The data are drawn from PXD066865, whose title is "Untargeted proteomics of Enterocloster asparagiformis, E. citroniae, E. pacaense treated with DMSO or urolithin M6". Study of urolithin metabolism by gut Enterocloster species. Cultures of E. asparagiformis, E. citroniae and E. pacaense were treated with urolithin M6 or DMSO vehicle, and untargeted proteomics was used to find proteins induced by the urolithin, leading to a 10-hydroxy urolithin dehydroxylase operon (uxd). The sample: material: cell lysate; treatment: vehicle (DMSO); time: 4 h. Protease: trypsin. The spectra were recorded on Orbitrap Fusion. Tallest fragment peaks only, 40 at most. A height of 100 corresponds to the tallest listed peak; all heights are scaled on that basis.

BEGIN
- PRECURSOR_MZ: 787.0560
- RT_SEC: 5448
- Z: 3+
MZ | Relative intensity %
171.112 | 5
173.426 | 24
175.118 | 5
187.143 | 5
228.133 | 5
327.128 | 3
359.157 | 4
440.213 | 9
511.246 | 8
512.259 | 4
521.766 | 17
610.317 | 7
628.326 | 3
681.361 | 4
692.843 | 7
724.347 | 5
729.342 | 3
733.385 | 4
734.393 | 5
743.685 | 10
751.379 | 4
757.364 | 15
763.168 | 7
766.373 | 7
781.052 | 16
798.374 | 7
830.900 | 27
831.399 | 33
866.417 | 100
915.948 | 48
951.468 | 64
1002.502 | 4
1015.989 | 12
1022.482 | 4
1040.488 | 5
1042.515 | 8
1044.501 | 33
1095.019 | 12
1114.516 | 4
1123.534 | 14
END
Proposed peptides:
1. LGTGEAVAFENIDK(+27.99)APEERER, 0.85
PTMs: formylation on K14
Share of listed intensity explained: 83%
Bond coverage: 12 of 20
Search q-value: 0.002
Observed mass: 2358.146 Da
Residues the ladder does not order: N11-D13, K14-E20
Peak identities:
| m/z | ion |
|---|---|
| 175.118 | y1 |
| 1042.515 | y8 |
| 521.766 | y8^2+ |
| 692.843 | y11^2+ |
| 757.364 | y12^2+ |
| 830.900 | y13^2+ |
| 866.417 | y14^2+ |
| 915.948 | y15^2+ |
| 951.468 | y16^2+ |
| 1015.989 | y17^2+ |
| 1044.501 | y18^2+ |
| 1095.019 | y19^2+ |
| 1123.534 | y20^2+ |
| 171.112 | b2 |
| 628.326 | b7 |
| 798.374 | y6-NH3 |
| 440.213 | b5-H2O |
| 511.246 | b6-H2O |
| 610.317 | b7-H2O |
| 681.361 | b8-H2O |
| 781.052 | precursor-H2O^3+ |
| 228.133 | internal NI |
| 359.157 | internal TGEA |
| 831.399 | y13^2+ iso1 |